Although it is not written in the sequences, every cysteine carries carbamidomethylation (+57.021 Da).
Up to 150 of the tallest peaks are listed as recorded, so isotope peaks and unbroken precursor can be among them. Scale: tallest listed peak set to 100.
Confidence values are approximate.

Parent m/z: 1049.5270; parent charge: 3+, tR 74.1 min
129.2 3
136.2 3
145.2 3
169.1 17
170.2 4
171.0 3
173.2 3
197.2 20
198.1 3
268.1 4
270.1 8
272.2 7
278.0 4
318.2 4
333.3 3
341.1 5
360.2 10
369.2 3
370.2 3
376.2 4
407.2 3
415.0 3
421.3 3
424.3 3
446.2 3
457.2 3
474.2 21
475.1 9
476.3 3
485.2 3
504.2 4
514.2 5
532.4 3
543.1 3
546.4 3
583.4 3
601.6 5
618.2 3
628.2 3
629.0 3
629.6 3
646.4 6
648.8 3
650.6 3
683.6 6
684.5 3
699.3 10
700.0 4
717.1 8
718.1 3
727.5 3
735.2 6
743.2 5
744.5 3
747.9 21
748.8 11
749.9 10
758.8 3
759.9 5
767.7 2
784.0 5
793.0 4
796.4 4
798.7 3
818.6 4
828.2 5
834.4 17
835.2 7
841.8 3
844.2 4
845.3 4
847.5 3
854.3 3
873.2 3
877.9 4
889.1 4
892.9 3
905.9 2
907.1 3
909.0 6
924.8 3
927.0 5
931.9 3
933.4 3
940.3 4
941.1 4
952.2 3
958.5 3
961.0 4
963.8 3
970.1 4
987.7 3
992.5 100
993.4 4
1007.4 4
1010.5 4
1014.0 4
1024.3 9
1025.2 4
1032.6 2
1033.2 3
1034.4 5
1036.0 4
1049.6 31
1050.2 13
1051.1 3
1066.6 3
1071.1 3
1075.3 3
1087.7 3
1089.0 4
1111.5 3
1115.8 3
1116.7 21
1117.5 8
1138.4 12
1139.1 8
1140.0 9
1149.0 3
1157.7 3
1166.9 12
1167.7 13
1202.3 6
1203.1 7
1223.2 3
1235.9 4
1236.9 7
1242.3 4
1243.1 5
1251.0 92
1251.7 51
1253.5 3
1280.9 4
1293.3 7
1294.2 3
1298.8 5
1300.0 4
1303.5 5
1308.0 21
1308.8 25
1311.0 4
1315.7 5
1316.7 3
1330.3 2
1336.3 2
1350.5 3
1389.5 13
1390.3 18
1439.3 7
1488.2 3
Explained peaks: 1251.0 = y26^2, 1308.0 = y27^2, 834.4 = y26^3, 1389.5 = y28^2, 1166.9 = y24^2, 270.1 = b3, 646.4 = b6, 376.2 = y4, 532.4 = b5, 546.4 = y6, 173.2 = b2, 369.2 = b4
Proposed sequence: TAPVYNPATGEETGAVALASRDEVEAAVASAK with an M+1 precursor (prob. 35%) or another sequence or form (prob. 65%)

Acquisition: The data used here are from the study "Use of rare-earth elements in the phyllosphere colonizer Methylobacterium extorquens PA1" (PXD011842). Source species: Methylorubrum extorquens PA1. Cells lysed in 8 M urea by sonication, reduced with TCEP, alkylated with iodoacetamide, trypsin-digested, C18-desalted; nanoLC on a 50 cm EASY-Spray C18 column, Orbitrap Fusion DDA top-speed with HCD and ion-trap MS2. Enzymatic digestion was performed using trypsin. Spectra were acquired by HCD fragmentation; the instrument was Orbitrap Fusion. Low-resolution MS/MS; allow 0.5 m/z on fragment masses.